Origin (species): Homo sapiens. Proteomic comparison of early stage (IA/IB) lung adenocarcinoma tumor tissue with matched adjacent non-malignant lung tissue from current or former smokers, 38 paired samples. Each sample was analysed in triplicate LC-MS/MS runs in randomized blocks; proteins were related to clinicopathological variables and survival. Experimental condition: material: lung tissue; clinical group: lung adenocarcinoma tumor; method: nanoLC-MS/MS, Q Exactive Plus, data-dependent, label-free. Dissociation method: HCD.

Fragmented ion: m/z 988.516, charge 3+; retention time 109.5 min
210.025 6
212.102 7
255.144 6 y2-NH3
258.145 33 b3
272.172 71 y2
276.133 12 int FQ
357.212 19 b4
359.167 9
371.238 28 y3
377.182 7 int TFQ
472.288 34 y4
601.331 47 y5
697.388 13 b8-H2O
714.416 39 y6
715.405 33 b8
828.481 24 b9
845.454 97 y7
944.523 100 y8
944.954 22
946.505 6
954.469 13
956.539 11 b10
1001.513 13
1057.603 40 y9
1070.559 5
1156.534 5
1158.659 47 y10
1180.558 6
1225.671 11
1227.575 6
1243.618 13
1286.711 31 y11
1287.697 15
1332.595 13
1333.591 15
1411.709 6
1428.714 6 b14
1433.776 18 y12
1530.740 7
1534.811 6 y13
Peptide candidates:
1. TGVVSTGLIQNGDWTFQTLVMLETVPR selected as M+1 | 65%
2. TGVVSTGLIQN(deam)GDWTFQTLVMLETVPR | 25%
The extra dalton could be deamidation or an isotope peak.